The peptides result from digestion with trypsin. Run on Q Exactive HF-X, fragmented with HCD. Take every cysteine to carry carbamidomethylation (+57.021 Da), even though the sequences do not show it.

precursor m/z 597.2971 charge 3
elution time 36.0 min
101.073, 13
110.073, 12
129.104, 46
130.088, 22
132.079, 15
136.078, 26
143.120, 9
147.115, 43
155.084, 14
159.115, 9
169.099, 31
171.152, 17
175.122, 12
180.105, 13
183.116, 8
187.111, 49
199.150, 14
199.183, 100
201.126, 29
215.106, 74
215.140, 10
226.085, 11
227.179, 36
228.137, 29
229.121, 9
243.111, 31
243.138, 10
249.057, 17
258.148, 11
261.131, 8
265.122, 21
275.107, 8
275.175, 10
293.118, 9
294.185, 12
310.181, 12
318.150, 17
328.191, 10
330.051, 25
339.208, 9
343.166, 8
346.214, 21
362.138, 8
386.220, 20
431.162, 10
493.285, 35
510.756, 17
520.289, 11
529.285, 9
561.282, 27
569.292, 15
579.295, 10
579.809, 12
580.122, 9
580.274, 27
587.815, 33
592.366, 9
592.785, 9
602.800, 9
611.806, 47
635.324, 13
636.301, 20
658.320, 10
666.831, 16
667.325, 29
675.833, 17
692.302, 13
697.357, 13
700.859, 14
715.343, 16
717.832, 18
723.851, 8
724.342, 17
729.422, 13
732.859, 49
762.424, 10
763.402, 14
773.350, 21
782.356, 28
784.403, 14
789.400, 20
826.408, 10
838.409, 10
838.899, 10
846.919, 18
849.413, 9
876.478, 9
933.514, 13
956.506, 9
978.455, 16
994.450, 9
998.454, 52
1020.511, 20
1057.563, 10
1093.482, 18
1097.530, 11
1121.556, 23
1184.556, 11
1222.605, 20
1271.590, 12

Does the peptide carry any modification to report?
No reportable modification.

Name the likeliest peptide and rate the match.
IIEYSSVGDESGDKYK, near certain

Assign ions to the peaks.
y1-H2O: 129.104
y1-NH3: 130.088
imm. Y: 136.078
y1: 147.115
a2: 199.183
b2: 227.179
y2: 310.181
y11++: 592.785
y12++: 636.301
y6: 697.357
y13++: 717.832
y14-H2O++: 773.350
y14++: 782.356
y7: 826.408
y15++: 838.899
y9: 998.454
y10: 1097.530
y11: 1184.556
y12: 1271.590